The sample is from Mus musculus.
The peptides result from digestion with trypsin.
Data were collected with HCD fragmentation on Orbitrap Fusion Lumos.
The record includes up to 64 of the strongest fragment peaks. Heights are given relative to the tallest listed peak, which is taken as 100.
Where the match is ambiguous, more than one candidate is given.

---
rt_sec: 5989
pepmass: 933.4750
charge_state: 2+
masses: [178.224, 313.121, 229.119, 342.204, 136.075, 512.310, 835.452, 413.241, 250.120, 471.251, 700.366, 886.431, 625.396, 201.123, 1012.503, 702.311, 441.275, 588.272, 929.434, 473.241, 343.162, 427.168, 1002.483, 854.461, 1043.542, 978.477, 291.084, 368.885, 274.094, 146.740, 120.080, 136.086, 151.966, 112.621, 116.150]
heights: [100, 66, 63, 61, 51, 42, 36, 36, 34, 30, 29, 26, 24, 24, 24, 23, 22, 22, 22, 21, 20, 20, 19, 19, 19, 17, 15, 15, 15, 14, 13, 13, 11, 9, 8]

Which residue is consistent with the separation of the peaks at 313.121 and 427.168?
The interval measures 114.047 and matches asparagine (N), residue mass 114.043.

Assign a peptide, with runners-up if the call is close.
{"VEIVAINDPFIDLNYM": "99%"}

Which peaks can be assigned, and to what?
313.121 [y2], 229.119 [b2], 342.204 [b3], 136.075 [immonium Y], 512.310 [b5], 413.241 [int(EIVA)], 700.366 [int(PFIDLN)], 625.396 [b6], 201.123 [a2], 441.275 [b4], 473.241 [int(DPFI)], 343.162 [int(IND)], 427.168 [y3], 854.461 [b8], 120.080 [immonium F]

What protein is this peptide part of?
Glyceraldehyde-3-phosphate dehydrogenase (Gapdh, P16858), residues 26 to 41; number of other genes with the same peptide: 2.

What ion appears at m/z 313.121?
The ion y2 accounts for m/z 313.121: the last 2 residues (YM), charge 1+.

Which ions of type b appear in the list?
b2, b3, b4, b5, b6 and b8.